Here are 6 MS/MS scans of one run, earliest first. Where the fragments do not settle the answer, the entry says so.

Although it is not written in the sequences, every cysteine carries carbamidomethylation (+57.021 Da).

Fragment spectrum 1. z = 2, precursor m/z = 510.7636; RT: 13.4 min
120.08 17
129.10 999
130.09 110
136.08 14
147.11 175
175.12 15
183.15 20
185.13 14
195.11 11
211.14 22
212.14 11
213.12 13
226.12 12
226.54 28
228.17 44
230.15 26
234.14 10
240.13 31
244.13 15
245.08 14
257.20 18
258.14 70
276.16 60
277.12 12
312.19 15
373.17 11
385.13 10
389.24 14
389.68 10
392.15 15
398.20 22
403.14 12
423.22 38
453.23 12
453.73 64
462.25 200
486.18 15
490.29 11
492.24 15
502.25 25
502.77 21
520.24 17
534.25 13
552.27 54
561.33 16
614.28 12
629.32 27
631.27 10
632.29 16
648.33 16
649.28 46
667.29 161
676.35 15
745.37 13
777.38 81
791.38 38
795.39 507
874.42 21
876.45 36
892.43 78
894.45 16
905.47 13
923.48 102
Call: KTDDATIEK
ID confidence: 99%
Alternatives: n/a
PTMs: none; Calculated monoisotopic mass: 1019.5135 Da; Cleavages seen: 8 of 8; Source protein: Ribonuclease Y (rny, H9UDW2); Position in protein: 475-483
Peaks accounted for:
120.08 17 unassigned
129.10 999 y1-H2O
130.09 110 y1-NH3
136.08 14 unassigned
147.11 175 y1
175.12 15 unassigned
183.15 20 unassigned
185.13 14 unassigned
195.11 11 unassigned
211.14 22 unassigned
212.14 11 b2-H2O
213.12 13 b2-NH3
226.12 12 unassigned
226.54 28 unassigned
228.17 44 unassigned
230.15 26 b2
234.14 10 unassigned
240.13 31 unassigned
244.13 15 unassigned
245.08 14 unassigned
257.20 18 unassigned
258.14 70 y2-H2O
276.16 60 y2
277.12 12 unassigned
312.19 15 unassigned
373.17 11 unassigned
385.13 10 unassigned
389.24 14 y3
389.68 10 unassigned
392.15 15 unassigned
398.20 22 unassigned
403.14 12 internal TDDA
423.22 38 unassigned
453.23 12 unassigned
453.73 64 unassigned
462.25 200 unassigned
486.18 15 unassigned
490.29 11 y4
492.24 15 unassigned
502.25 25 prec-NH3²⁺
502.77 21 unassigned
520.24 17 unassigned
534.25 13 unassigned
552.27 54 unassigned
561.33 16 y5
614.28 12 b6-H2O
629.32 27 unassigned
631.27 10 unassigned
632.29 16 b6
648.33 16 unassigned
649.28 46 unassigned
667.29 161 unassigned
676.35 15 y6
745.37 13 b7
777.38 81 unassigned
791.38 38 y7
795.39 507 unassigned
874.42 21 b8
876.45 36 unassigned
892.43 78 y8
894.45 16 unassigned
905.47 13 unassigned
923.48 102 unassigned

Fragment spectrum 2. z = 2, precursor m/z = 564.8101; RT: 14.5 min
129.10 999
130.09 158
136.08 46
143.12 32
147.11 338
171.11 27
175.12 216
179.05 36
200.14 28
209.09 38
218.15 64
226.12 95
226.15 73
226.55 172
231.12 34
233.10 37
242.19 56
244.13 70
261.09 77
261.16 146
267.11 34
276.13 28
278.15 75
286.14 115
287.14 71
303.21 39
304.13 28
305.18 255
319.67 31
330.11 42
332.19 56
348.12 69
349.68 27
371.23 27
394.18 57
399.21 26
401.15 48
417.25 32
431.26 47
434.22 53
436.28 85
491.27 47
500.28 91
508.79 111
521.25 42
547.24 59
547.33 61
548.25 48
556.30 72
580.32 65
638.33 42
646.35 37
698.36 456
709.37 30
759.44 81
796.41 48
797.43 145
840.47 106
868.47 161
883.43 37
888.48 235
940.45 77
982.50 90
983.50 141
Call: RIAANGDVANK
ID confidence: 70%
Alternatives: n/a
Peaks accounted for:
129.10 999 y1-H2O
130.09 158 y1-NH3
136.08 46 unassigned
143.12 32 unassigned
147.11 338 y1
171.11 27 unassigned
175.12 216 unassigned
179.05 36 unassigned
200.14 28 unassigned
209.09 38 unassigned
218.15 64 unassigned
226.12 95 unassigned
226.15 73 unassigned
226.55 172 unassigned
231.12 34 unassigned
233.10 37 unassigned
242.19 56 unassigned
244.13 70 y2-NH3
261.09 77 unassigned
261.16 146 y2
267.11 34 unassigned
276.13 28 unassigned
278.15 75 unassigned
286.14 115 internal DVA
287.14 71 unassigned
303.21 39 unassigned
304.13 28 unassigned
305.18 255 unassigned
319.67 31 unassigned
330.11 42 unassigned
332.19 56 y3
348.12 69 unassigned
349.68 27 b7²⁺
371.23 27 unassigned
394.18 57 unassigned
399.21 26 b8²⁺
401.15 48 unassigned
417.25 32 unassigned
431.26 47 y4
434.22 53 unassigned
436.28 85 unassigned
491.27 47 unassigned
500.28 91 unassigned
508.79 111 unassigned
521.25 42 unassigned
547.24 59 unassigned
547.33 61 unassigned
548.25 48 unassigned
556.30 72 prec-NH3²⁺
580.32 65 unassigned
638.33 42 unassigned
646.35 37 unassigned
698.36 456 b7
709.37 30 unassigned
759.44 81 unassigned
796.41 48 unassigned
797.43 145 b8
840.47 106 a9
868.47 161 b9
883.43 37 unassigned
888.48 235 unassigned
940.45 77 unassigned
982.50 90 b10
983.50 141 unassigned

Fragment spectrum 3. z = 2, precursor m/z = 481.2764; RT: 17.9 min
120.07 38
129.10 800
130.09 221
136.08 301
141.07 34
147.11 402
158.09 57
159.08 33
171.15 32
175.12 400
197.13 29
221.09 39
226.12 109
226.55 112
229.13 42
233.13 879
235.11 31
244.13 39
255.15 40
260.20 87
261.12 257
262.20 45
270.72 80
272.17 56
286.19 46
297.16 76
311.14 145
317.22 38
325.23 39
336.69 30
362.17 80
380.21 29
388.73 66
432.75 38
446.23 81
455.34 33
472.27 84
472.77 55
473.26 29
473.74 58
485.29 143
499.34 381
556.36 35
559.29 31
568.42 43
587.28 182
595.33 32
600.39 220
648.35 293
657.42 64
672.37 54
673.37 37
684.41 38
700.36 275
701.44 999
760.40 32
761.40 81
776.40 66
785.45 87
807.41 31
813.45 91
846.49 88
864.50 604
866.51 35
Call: PYTTPVKR
ID confidence: 99%
Alternatives: n/a
PTMs: none; Calculated monoisotopic mass: 960.5393 Da; Cleavages seen: 5 of 7; Source protein: Probable glycine dehydrogenase (decarboxylating) subunit 2 (gcvPB, H9UCE6); Position in protein: 454-461
Peaks accounted for:
120.07 38 unassigned
129.10 800 unassigned
130.09 221 unassigned
136.08 301 imm(Y)
141.07 34 unassigned
147.11 402 unassigned
158.09 57 y1-NH3
159.08 33 unassigned
171.15 32 unassigned
175.12 400 y1
197.13 29 internal PV
221.09 39 unassigned
226.12 109 unassigned
226.55 112 unassigned
229.13 42 unassigned
233.13 879 a2
235.11 31 unassigned
244.13 39 unassigned
255.15 40 unassigned
260.20 87 unassigned
261.12 257 b2
262.20 45 unassigned
270.72 80 unassigned
272.17 56 unassigned
286.19 46 y2-NH3
297.16 76 unassigned
311.14 145 unassigned
317.22 38 unassigned
325.23 39 internal PVK
336.69 30 unassigned
362.17 80 b3
380.21 29 unassigned
388.73 66 unassigned
432.75 38 y7²⁺
446.23 81 unassigned
455.34 33 unassigned
472.27 84 prec-H2O²⁺
472.77 55 prec-NH3²⁺
473.26 29 unassigned
473.74 58 unassigned
485.29 143 unassigned
499.34 381 y4
556.36 35 unassigned
559.29 31 unassigned
568.42 43 unassigned
587.28 182 unassigned
595.33 32 unassigned
600.39 220 y5
648.35 293 unassigned
657.42 64 unassigned
672.37 54 unassigned
673.37 37 unassigned
684.41 38 y6-NH3
700.36 275 unassigned
701.44 999 y6
760.40 32 unassigned
761.40 81 unassigned
776.40 66 unassigned
785.45 87 unassigned
807.41 31 unassigned
813.45 91 unassigned
846.49 88 y7-H2O
864.50 604 y7
866.51 35 unassigned

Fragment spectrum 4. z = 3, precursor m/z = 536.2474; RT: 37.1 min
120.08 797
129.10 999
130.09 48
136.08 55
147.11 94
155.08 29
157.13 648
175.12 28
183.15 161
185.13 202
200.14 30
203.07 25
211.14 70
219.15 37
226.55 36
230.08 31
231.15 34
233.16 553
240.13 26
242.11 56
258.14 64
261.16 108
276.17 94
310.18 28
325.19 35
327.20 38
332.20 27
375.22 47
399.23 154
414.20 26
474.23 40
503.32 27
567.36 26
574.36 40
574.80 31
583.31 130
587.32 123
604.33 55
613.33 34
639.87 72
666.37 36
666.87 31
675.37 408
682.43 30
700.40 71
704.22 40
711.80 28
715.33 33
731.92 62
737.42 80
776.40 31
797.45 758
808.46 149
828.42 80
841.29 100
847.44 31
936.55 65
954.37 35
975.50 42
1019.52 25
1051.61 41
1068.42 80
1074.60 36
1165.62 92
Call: ALSGPINIHCDHSDA
ID confidence: 80%
Alternatives: n/a
Peaks accounted for:
120.08 797 unassigned
129.10 999 unassigned
130.09 48 unassigned
136.08 55 unassigned
147.11 94 unassigned
155.08 29 unassigned
157.13 648 a2
175.12 28 unassigned
183.15 161 unassigned
185.13 202 b2
200.14 30 unassigned
203.07 25 unassigned
211.14 70 unassigned
219.15 37 unassigned
226.55 36 unassigned
230.08 31 unassigned
231.15 34 unassigned
233.16 553 unassigned
240.13 26 unassigned
242.11 56 unassigned
258.14 64 unassigned
261.16 108 unassigned
276.17 94 unassigned
310.18 28 unassigned
325.19 35 unassigned
327.20 38 unassigned
332.20 27 unassigned
375.22 47 unassigned
399.23 154 unassigned
414.20 26 unassigned
474.23 40 unassigned
503.32 27 unassigned
567.36 26 unassigned
574.36 40 unassigned
574.80 31 unassigned
583.31 130 unassigned
587.32 123 unassigned
604.33 55 unassigned
613.33 34 unassigned
639.87 72 unassigned
666.37 36 unassigned
666.87 31 unassigned
675.37 408 unassigned
682.43 30 unassigned
700.40 71 unassigned
704.22 40 y6
711.80 28 y13²⁺
715.33 33 unassigned
731.92 62 unassigned
737.42 80 unassigned
776.40 31 unassigned
797.45 758 unassigned
808.46 149 unassigned
828.42 80 unassigned
841.29 100 y7
847.44 31 unassigned
936.55 65 unassigned
954.37 35 y8
975.50 42 unassigned
1019.52 25 unassigned
1051.61 41 unassigned
1068.42 80 y9
1074.60 36 unassigned
1165.62 92 unassigned

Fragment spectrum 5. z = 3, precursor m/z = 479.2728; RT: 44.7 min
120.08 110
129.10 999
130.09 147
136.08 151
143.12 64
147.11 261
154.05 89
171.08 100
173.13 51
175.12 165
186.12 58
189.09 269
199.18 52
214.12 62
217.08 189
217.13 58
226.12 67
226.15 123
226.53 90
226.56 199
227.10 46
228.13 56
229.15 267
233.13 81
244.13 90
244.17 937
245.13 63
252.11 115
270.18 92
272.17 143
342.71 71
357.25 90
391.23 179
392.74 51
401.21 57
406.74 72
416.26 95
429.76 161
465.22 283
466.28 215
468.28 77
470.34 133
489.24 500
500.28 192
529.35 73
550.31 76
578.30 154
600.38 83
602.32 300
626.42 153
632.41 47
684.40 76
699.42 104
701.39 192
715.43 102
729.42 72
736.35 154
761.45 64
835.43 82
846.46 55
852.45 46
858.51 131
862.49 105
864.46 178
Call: HNVGGLPEKLPFK
ID confidence: 95%
Alternatives: n/a
PTMs: none; Calculated monoisotopic mass: 1434.7983 Da; Cleavages seen: 7 of 12; Source protein: GMP synthase [glutamine-hydrolyzing] (guaA, H9UA61); Position in protein: 349-361
Peaks accounted for:
120.08 110 imm(F)
129.10 999 y1-H2O
130.09 147 y1-NH3
136.08 151 unassigned
143.12 64 unassigned
147.11 261 y1
154.05 89 unassigned
171.08 100 unassigned
173.13 51 unassigned
175.12 165 unassigned
186.12 58 unassigned
189.09 269 unassigned
199.18 52 unassigned
214.12 62 unassigned
217.08 189 unassigned
217.13 58 unassigned
226.12 67 unassigned
226.15 123 unassigned
226.53 90 unassigned
226.56 199 unassigned
227.10 46 unassigned
228.13 56 unassigned
229.15 267 unassigned
233.13 81 unassigned
244.13 90 unassigned
244.17 937 unassigned
245.13 63 unassigned
252.11 115 b2
270.18 92 unassigned
272.17 143 unassigned
342.71 71 unassigned
357.25 90 unassigned
391.23 179 y3
392.74 51 unassigned
401.21 57 unassigned
406.74 72 unassigned
416.26 95 unassigned
429.76 161 y7²⁺
465.22 283 b5
466.28 215 unassigned
468.28 77 unassigned
470.34 133 unassigned
489.24 500 unassigned
500.28 192 unassigned
529.35 73 unassigned
550.31 76 a6
578.30 154 b6
600.38 83 unassigned
602.32 300 unassigned
626.42 153 unassigned
632.41 47 y5
684.40 76 unassigned
699.42 104 unassigned
701.39 192 unassigned
715.43 102 unassigned
729.42 72 unassigned
736.35 154 unassigned
761.45 64 y6
835.43 82 unassigned
846.46 55 unassigned
852.45 46 unassigned
858.51 131 y7
862.49 105 unassigned
864.46 178 unassigned

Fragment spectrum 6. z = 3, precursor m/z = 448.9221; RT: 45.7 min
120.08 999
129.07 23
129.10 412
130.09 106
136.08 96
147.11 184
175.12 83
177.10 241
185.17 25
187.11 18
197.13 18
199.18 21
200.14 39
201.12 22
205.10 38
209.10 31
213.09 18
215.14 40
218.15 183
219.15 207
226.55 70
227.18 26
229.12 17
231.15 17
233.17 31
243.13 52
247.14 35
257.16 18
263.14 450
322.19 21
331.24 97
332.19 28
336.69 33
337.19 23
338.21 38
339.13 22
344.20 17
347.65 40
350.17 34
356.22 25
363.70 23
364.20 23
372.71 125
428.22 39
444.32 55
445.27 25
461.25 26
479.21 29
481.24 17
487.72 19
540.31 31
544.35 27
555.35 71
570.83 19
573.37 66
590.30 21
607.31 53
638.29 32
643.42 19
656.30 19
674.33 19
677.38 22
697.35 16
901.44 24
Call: GFKQET(-h2o)VEILAK
ID confidence: 80%
Alternatives: GFKQE(-h2o)TVEILAK, probability 5%
The site of the modification is ambiguous.
Source protein: Ornithine carbamoyltransferase (argF, H9UC34); Position in protein: 109-120
Peaks accounted for under the best match:
120.08 999 imm(F)
129.07 23 unassigned
129.10 412 y1-H2O
130.09 106 y1-NH3
136.08 96 unassigned
147.11 184 y1
175.12 83 unassigned
177.10 241 a2
185.17 25 unassigned
187.11 18 unassigned
197.13 18 unassigned
199.18 21 internal IL-CO
200.14 39 y2-H2O
201.12 22 y2-NH3
205.10 38 b2
209.10 31 unassigned
213.09 18 internal ET(-h2o)
215.14 40 internal EI-CO
218.15 183 y2
219.15 207 unassigned
226.55 70 unassigned
227.18 26 internal IL
229.12 17 internal VE
231.15 17 unassigned
233.17 31 unassigned
243.13 52 internal EI
247.14 35 unassigned
257.16 18 internal KQ
263.14 450 unassigned
322.19 21 unassigned
331.24 97 y3
332.19 28 unassigned
336.69 33 unassigned
337.19 23 unassigned
338.21 38 internal EIL-H2O
339.13 22 unassigned
344.20 17 unassigned
347.65 40 unassigned
350.17 34 unassigned
356.22 25 internal EIL
363.70 23 unassigned
364.20 23 unassigned
372.71 125 unassigned
428.22 39 unassigned
444.32 55 y4
445.27 25 unassigned
461.25 26 b4
479.21 29 unassigned
481.24 17 unassigned
487.72 19 unassigned
540.31 31 unassigned
544.35 27 unassigned
555.35 71 y5-H2O
570.83 19 y10²⁺
573.37 66 y5
590.30 21 b5
607.31 53 unassigned
638.29 32 unassigned
643.42 19 unassigned
656.30 19 b6-NH3
674.33 19 unassigned
677.38 22 unassigned
697.35 16 unassigned
901.44 24 b8

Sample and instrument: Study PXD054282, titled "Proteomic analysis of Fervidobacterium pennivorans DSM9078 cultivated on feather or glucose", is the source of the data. Sample source (organism): Fervidobacterium pennivorans DSM 9078. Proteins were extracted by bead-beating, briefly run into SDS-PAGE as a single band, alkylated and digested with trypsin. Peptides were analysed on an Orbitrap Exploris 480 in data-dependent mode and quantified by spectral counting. Sample conditions: strain: DSM 9078; genome: CP003260. Peptides were produced with trypsin as the protease. Which instrument? Orbitrap Exploris 480.